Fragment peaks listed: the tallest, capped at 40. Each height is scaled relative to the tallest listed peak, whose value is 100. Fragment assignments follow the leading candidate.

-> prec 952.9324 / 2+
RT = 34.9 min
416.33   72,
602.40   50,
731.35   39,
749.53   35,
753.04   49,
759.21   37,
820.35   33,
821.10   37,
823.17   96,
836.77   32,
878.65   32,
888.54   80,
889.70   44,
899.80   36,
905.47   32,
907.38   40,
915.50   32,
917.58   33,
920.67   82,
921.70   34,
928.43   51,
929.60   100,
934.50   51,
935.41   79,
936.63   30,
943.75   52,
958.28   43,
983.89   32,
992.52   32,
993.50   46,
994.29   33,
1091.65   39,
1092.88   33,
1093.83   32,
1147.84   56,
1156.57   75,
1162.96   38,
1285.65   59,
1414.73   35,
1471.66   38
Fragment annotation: y(3) at 416.33, y(5) at 602.40, y(6) or b(6)-H2O at 731.35, y(7) at 878.65, precursor-H2O 2+ at 943.75, y(8) at 993.50, y(9) at 1156.57, y(10) at 1285.65, y(11) at 1414.73, b(12)-H2O at 1471.66
Top candidate: FTLEEEYDM[Oxidation]ESVLQR
How sure: 99%
Mods: oxidation on M9
Formula: C82H125N19O31S
Mass error: -0.4 ppm
Bonds covered: 7 of 14
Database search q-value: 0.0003
Protein match: Serpin B8 (SERPINB9, A0A9L0RGU0)
Protein's organism: Equus caballus
Order not fixed by the main ion series: F1-E4, M9-E10, S11-V12, L13-R15

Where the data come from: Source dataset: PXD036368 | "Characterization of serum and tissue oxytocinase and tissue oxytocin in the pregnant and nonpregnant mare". Sample origin: Equus caballus. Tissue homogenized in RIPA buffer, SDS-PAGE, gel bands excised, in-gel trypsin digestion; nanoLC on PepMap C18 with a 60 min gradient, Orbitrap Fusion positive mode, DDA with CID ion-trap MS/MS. The peptides result from digestion with trypsin. Recorded on Orbitrap Fusion. Low-resolution MS/MS; allow 0.5 m/z on fragment masses.